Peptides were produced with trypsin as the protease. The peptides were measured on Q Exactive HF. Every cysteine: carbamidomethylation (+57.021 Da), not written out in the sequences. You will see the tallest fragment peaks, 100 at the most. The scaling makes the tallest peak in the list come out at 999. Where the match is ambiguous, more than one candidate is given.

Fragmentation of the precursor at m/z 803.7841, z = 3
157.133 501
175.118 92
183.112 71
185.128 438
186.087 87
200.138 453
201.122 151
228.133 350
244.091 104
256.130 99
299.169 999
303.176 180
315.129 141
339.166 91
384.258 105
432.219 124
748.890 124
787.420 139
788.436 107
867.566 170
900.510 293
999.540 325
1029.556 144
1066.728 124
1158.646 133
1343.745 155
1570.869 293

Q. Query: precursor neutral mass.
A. Take the m/z, subtract 1.00728, multiply what remains by 3, and you get 2408.330 Da.

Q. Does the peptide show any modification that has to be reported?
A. No, there is none to report.

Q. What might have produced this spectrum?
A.
#1 ALNIANEINLSVKELELLEQR	99%

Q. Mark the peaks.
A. 157.133 a2, 175.118 y1, 183.112 internal LS-H2O, 185.128 b2, 186.087 internal AN, 200.138 internal LN-CO, 201.122 internal LS, 228.133 internal LN, 244.091 internal NE, 299.169 b3, 303.176 y2, 315.129 internal ANE, 432.219 y3, 787.420 y6, 900.510 y7, 999.540 y17²⁺, 1029.556 y8, 1343.745 y11, 1570.869 y13

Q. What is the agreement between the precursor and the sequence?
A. By calculation the m/z is 803.7831, which means an error of +1.2 ppm.

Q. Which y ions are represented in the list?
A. y1, y2, y3, y6, y7, y8, y11, y13 and y17.

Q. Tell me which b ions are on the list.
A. b2 and b3.